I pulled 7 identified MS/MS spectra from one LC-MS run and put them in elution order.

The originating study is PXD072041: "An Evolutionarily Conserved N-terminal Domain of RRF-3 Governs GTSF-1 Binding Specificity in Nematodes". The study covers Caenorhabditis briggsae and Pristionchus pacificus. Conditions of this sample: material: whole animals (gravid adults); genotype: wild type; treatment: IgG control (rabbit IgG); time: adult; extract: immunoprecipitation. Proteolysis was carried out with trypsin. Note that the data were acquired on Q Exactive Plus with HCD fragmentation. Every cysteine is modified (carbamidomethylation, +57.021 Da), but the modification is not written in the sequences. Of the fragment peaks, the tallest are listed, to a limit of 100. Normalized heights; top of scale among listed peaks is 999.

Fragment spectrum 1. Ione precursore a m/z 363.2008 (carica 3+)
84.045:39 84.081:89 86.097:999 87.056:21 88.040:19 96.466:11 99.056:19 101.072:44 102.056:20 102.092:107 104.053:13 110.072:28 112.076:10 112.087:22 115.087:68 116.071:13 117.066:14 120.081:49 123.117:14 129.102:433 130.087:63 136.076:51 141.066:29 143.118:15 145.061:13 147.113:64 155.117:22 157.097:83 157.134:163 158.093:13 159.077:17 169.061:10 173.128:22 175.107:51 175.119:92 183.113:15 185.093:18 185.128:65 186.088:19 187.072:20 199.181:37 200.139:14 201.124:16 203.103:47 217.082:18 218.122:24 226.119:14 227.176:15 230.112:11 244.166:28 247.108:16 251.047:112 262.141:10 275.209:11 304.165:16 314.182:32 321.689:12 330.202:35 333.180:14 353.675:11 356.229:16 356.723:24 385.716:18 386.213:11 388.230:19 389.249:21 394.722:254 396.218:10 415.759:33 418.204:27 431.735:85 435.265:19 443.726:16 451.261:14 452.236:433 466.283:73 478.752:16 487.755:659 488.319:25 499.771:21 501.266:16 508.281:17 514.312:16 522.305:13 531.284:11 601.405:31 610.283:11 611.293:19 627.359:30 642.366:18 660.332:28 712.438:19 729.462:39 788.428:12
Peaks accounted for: 175.119 y1 | 304.165 y2 | 418.204 y3 | 531.284 y4 | 660.332 y5 | 788.428 y6 | 394.722 y6²⁺ | 451.261 y7²⁺ | 508.281 y8²⁺ | 186.088 b2 | 385.716 y6-H2O²⁺ | 499.771 y8-NH3²⁺ | 169.061 b2-NH3 | 158.093 a2 | 356.229 NLK internal | 84.045 Imm-E-H2O | 84.081 Imm-K-NH3 | 86.097 Imm-L/I | 87.056 Imm-N | 102.056 Imm-E | 112.087 Imm-R-NH3
Proposed peptide: ANLKEINER at M+1 [90%]; or LADEQSLRR [10%]
Modifications: none; Bond coverage: 8 of 8; Neutral mass: 1086.581 Da (M+1 peak)

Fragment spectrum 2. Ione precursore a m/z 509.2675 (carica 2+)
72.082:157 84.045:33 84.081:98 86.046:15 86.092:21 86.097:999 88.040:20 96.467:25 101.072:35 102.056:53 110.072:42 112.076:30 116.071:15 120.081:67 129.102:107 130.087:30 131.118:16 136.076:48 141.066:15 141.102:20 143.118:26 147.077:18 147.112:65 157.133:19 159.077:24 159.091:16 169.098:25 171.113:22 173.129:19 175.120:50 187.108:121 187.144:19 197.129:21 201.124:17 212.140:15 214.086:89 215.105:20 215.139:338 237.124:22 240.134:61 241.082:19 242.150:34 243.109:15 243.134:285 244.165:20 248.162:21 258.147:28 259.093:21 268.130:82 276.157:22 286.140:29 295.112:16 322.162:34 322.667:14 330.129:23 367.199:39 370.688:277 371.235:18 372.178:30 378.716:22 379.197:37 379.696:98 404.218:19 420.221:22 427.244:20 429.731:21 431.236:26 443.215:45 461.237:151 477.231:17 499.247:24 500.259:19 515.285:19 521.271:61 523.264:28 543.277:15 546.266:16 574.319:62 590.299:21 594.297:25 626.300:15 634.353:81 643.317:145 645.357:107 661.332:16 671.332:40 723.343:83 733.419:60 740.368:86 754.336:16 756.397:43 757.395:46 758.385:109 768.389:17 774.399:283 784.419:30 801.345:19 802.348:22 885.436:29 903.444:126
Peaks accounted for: 147.112 y1 | 276.157 y2 | 404.218 y3 | 461.237 y4 | 574.319 y5 | 645.357 y6 | 774.399 y7 | 903.444 y8 | 243.134 b2 | 372.178 b3 | 443.215 b4 | 129.102 y1-H2O | 130.087 y1-NH3 | 258.147 y2-H2O | 756.397 y7-H2O | 379.197 y7-NH3²⁺ | 885.436 y8-H2O | 215.139 a2 | 500.259 precursor-NH3²⁺ | 143.118 IG-CO internal | 171.113 IG internal | 241.082 EE-H2O internal | 242.150 AIG internal | 259.093 EE internal | 330.129 EEA internal | 84.045 Imm-E-H2O | 84.081 Imm-K-NH3 | 86.097 Imm-L/I | 101.072 Imm-Q | 102.056 Imm-E | 379.696 y7-NH3²⁺ M+1 | 757.395 y7-H2O M+1
Proposed peptide: IEEAIGQEK at M+1 [99%]
Modifications: none; Bond coverage: 8 of 8; Neutral mass: 1016.520 Da (M+1 peak)

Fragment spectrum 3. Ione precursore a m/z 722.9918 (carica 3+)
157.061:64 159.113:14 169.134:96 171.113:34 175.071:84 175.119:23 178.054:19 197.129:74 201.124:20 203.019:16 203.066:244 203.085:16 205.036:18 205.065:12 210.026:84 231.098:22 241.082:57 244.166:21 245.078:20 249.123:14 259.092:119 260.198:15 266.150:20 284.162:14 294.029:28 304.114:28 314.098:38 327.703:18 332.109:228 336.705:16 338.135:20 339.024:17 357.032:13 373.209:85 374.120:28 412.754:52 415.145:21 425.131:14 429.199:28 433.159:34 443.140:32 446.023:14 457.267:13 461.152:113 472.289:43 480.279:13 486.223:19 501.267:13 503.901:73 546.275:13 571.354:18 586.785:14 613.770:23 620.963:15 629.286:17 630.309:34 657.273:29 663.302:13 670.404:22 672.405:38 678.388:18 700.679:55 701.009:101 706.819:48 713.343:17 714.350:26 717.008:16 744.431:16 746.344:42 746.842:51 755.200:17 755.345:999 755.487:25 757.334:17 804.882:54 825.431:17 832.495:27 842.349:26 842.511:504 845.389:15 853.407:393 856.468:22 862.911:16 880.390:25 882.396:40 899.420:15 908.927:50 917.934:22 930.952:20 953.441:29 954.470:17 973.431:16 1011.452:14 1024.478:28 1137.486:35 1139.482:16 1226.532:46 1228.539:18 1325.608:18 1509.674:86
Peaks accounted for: 373.209 y3 | 501.267 y4 | 630.309 y5 | 882.396 y7 | 953.441 y8 | 1024.478 y9 | 1226.532 y11 | 613.770 y11²⁺ | 1325.608 y12 | 663.302 y12²⁺ | 706.819 y13²⁺ | 1509.674 y14 | 755.345 y14²⁺ | 804.882 y15²⁺ | 853.407 y16²⁺ | 917.934 y17²⁺ | 203.066 b2 | 332.109 b3 | 461.152 b4 | 657.273 b6 | 746.344 y14-H2O²⁺ | 908.927 y17-H2O²⁺ | 314.098 b3-H2O | 443.140 b4-H2O | 175.071 a2 | 304.114 a3 | 433.159 a4 | 169.134 PV-CO internal | 197.129 PV internal | 231.098 EE-CO internal | 241.082 EE-H2O internal | 245.078 DE internal | 259.092 EE internal | 266.150 VPS-H2O internal | 284.162 VPS internal | 374.120 DEE internal | 480.279 PVPSV internal | 486.223 PSVSD internal | 746.842 y14-H2O²⁺ M+1
Proposed peptide: SDEEPVPSVSDAAHDEQPEK at M+1 [99%]
Modifications: none; Bond coverage: 14 of 19; Neutral mass: 2165.954 Da (M+1 peak)

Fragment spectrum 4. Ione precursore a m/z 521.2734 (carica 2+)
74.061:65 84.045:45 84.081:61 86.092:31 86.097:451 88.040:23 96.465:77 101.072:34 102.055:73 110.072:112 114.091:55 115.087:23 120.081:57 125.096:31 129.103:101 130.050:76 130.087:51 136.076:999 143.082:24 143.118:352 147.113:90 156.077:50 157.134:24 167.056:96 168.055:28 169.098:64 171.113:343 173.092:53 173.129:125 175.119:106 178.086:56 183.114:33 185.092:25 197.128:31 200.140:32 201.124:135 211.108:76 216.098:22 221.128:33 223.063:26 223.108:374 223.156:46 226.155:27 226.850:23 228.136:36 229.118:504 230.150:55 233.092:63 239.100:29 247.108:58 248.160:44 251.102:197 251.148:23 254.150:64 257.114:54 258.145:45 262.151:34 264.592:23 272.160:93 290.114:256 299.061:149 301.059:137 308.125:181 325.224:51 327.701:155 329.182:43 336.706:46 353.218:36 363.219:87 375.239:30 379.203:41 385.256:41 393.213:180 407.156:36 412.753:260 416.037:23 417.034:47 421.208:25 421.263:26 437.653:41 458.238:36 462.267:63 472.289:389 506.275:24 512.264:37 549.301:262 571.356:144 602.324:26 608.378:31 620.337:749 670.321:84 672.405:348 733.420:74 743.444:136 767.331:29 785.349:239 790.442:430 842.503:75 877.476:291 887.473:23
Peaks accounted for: 175.119 y1 | 262.151 y2 | 375.239 y3 | 462.267 y4 | 549.301 y5 | 620.337 y6 | 733.420 y7 | 790.442 y8 | 877.476 y9 | 251.102 b2 | 308.125 b3 | 421.208 b4 | 602.324 y6-H2O | 233.092 b2-H2O | 290.114 b3-H2O | 223.108 a2 | 393.213 a4 | 512.264 precursor-NH3²⁺ | 143.118 GI-CO internal | 171.113 GI internal | 173.129 SL-CO internal | 183.114 SL-H2O internal | 201.124 SL internal | 254.150 IAS-H2O internal | 258.145 SGI internal | 272.160 IAS internal | 329.182 SGIA internal | 86.097 Imm-L/I | 136.076 Imm-Y
Proposed peptide: YSGIASSLSR at M+1 [99%]
Modifications: none; Bond coverage: 9 of 9; Neutral mass: 1040.532 Da (M+1 peak)

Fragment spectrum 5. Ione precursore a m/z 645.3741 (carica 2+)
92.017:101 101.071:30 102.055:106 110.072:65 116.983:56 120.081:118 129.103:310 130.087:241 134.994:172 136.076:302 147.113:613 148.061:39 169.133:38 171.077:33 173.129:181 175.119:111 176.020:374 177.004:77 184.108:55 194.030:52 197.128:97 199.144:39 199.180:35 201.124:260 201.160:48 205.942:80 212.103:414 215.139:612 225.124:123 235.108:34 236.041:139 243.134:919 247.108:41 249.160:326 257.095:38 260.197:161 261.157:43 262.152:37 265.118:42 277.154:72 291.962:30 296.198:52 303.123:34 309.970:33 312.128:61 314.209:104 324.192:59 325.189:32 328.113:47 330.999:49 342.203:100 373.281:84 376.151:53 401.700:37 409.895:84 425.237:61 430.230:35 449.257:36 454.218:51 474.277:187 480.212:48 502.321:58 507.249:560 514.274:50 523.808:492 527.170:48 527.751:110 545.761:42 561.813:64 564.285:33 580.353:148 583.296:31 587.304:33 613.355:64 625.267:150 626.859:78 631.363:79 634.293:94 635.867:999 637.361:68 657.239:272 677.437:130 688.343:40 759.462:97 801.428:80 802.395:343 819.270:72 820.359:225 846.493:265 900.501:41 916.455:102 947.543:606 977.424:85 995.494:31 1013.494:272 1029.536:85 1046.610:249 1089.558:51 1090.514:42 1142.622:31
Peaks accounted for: 147.113 y1 | 260.197 y2 | 373.281 y3 | 502.321 y4 | 631.363 y5 | 759.462 y6 | 846.493 y7 | 947.543 y8 | 474.277 y8²⁺ | 1046.610 y9 | 523.808 y9²⁺ | 580.353 y10²⁺ | 243.134 b2 | 342.203 b3 | 916.455 b8 | 1142.622 b10 | 129.103 y1-H2O | 130.087 y1-NH3 | 613.355 y5-H2O | 225.124 b2-H2O | 324.192 b3-H2O | 425.237 b4-H2O | 102.055 a1 | 215.139 a2 | 314.209 a3 | 635.867 precursor-H2O²⁺ | 173.129 VT-CO internal | 201.124 VT internal
Proposed peptide: ELVTSKEELLK at M+1 [99%]
Modifications: none; Bond coverage: 10 of 10; Neutral mass: 1288.734 Da (M+1 peak)

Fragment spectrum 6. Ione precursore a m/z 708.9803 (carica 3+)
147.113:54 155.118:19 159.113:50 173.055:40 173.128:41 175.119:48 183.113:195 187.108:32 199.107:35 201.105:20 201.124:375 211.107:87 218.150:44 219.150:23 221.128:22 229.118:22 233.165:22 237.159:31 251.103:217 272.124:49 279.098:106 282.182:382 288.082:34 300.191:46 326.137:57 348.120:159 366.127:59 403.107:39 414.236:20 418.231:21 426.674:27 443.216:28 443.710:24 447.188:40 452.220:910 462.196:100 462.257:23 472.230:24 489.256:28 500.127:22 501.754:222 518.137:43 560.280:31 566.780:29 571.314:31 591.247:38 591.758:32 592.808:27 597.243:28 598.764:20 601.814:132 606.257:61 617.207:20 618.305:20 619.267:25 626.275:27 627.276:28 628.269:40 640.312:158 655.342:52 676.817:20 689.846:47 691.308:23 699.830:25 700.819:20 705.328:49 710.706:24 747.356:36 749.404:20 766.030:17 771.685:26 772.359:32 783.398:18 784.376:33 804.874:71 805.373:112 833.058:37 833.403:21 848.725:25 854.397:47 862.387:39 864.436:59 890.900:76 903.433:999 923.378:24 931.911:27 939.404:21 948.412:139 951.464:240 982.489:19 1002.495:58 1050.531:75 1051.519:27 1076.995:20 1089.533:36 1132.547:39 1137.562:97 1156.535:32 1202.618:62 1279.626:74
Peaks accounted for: 147.113 y1 | 218.150 y2 | 418.231 y4 | 1132.547 y10 | 566.780 y10²⁺ | 1279.626 y11 | 640.312 y11²⁺ | 689.846 y12²⁺ | 747.356 y13²⁺ | 804.874 y14²⁺ | 862.387 y15²⁺ | 890.900 y16²⁺ | 948.412 y17²⁺ | 229.118 b2 | 201.105 y4-NH3²⁺ | 939.404 y17-H2O²⁺ | 211.107 b2-H2O | 326.137 b3-H2O | 201.124 a2 | 805.373 y14²⁺ M+1
Proposed peptide: EVDGDDDVFEDDNKLAEAK at M+1 [99%]
Modifications: none; Bond coverage: 11 of 18; Neutral mass: 2123.919 Da (M+1 peak)

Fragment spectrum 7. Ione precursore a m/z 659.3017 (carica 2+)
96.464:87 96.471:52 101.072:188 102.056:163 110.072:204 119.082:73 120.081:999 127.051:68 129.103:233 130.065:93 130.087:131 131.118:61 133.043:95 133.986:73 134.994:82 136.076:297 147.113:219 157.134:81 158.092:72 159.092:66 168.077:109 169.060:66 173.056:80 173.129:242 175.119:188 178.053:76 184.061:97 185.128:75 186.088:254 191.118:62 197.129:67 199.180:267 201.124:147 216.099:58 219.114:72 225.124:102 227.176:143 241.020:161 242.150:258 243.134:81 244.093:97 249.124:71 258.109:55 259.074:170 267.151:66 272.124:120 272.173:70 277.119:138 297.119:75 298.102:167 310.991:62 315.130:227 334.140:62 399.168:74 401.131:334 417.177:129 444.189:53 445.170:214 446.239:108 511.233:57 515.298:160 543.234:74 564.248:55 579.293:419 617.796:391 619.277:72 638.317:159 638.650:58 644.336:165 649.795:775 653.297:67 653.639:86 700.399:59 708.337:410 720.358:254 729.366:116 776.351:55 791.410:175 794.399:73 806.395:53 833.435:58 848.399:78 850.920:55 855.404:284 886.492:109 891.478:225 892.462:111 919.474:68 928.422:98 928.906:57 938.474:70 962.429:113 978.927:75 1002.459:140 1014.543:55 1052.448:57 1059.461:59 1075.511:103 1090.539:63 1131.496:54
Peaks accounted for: 175.119 y1 | 579.293 y5 | 708.337 y6 | 855.404 y7 | 1002.459 y8 | 186.088 b2 | 315.130 b3 | 515.298 y5-CH4SO | 644.336 y6-CH4SO | 791.410 y7-CH4SO | 938.474 y8-CH4SO | 168.077 b2-H2O | 169.060 b2-NH3 | 297.119 b3-H2O | 298.102 b3-NH3 | 444.189 b4-H2O | 445.170 b4-NH3 | 101.072 a1 | 158.092 a2 | 649.795 precursor-H2O²⁺ | 334.140 GEF internal | 102.056 Imm-E | 120.081 Imm-F
Proposed peptide: QGEFFEGSLM[+15.9949]R at M+1 [99%]
Modifications: oxidation on M10; Bond coverage: 6 of 10; Neutral mass: 1316.589 Da (M+1 peak)